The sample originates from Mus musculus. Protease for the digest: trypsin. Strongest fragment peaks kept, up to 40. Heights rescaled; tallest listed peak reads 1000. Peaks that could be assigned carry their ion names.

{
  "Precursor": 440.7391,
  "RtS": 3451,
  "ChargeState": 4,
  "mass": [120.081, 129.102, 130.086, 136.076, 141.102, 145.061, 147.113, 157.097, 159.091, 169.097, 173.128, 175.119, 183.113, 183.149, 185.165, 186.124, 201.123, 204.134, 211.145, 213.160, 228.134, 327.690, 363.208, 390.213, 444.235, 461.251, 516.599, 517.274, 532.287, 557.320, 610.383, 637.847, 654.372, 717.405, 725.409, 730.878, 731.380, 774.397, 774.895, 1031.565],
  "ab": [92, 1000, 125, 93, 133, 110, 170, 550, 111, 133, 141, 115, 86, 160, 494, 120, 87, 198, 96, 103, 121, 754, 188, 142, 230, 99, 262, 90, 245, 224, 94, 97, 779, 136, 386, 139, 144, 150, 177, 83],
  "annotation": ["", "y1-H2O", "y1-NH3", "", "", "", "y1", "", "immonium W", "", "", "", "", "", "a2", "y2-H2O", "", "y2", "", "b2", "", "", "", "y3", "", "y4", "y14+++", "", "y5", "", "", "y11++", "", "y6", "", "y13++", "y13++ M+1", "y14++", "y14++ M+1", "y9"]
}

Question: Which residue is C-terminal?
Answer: K = lysine.

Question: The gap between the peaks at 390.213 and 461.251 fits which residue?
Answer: Observed difference: 71.038. Matching residue: alanine (A). Residue mass: 71.037.

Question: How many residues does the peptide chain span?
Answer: A total of 16 residues.

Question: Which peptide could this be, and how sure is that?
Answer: VLSGEDKSNIK[Carbamidomethyl]AAWGK
Estimated probability: 0.90
Alternative assignments: none found